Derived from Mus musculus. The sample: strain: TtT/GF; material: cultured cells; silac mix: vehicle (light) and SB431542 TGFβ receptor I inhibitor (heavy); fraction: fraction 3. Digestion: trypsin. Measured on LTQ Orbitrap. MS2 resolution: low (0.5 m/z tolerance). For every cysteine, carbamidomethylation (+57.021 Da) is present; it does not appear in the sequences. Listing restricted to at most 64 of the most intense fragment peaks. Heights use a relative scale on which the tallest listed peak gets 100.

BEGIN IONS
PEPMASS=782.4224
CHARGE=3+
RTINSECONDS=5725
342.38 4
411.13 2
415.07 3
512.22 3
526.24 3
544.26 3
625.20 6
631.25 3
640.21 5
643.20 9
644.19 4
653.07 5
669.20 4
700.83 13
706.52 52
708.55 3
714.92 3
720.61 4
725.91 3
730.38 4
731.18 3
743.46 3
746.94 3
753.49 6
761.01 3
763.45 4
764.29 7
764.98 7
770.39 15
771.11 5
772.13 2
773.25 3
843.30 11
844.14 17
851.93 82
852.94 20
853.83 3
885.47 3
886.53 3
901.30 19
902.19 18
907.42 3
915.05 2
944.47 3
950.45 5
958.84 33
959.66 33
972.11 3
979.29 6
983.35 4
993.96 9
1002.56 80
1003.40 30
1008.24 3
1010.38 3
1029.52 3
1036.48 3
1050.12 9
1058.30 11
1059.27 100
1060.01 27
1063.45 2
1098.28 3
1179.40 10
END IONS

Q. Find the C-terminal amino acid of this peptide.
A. Lysine, K.

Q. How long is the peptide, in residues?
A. Its length is 21 residues.

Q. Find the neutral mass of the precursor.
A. M = (m/z − 1.00728) × 3 = 2344.245 Da.

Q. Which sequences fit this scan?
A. VELSDVQNPAISITDNVLHFK[Label:13C(6)] (99%)

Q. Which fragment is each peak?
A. {"b4-H2O": 411.13, "b5": 544.26, "b6-H2O": 625.20, "y5-H2O": 631.25, "b6": 643.20, "b6 iso1": 644.19, "y19^3": 706.52, "y6": 763.45, "b7": 771.11, "b7 iso1": 772.13, "y15-NH3^2 or y15-H2O^2": 843.30, "y15^2": 851.93, "y16^2": 901.30, "y17^2": 958.84, "y8": 979.29, "y18-NH3^2 or y18-H2O^2": 993.96, "y18^2": 1002.56, "y19-H2O^2": 1050.12, "y19^2": 1059.27, "y10": 1179.40}